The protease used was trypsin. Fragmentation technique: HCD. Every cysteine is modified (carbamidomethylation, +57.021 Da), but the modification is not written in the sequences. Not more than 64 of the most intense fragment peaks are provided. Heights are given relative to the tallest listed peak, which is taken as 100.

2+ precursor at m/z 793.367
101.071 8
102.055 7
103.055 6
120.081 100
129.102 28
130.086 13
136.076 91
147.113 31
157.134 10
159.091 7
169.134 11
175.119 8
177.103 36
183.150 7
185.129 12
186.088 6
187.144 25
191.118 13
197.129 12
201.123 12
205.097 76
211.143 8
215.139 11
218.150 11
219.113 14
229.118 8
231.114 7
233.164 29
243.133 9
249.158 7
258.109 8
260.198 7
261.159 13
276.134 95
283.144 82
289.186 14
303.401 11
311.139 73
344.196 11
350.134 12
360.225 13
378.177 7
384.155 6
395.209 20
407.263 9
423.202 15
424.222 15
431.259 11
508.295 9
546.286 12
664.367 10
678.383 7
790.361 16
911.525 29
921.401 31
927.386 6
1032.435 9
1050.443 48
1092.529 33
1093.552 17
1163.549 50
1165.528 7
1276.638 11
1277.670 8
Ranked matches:
  GFAFIEMEDDAAAAK, 99%
Monoisotopic mass: 1584.7130 Da; Backbone bonds with an ion: 12 of 14; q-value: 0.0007; Residues whose order the peaks leave open: G1-F2, E8-D9
Labelled peaks:
y1 +K: 147.113
y2 +A: 218.150
y3 +A: 289.186
y4 +A: 360.225
y5 +A: 431.259
y6 +D: 546.286
y8 +ED: 790.361
y9 +M: 921.401
y10 +E: 1050.443
b2 +GF: 205.097
b3 +A: 276.134
b4 +F: 423.202
y1-H2O: 129.102
y1-NH3: 130.086
y2-NH3: 201.123
y10-H2O: 1032.435
a2: 177.103
a4: 395.209
int FA-CO: 191.118
int IE-CO: 215.139
int FA: 219.113
int FI-CO: 233.164
int IE: 243.133
int DAA: 258.109
int FI: 261.159
imm(E): 102.055
imm(F): 120.081
Probable second peptide in the scan: FYLAGNQEQEFLK/2 at m/z 793.90, with y2 260.198, b2 311.139, y3 407.263, b3 424.222, y5 664.367, y9 1092.529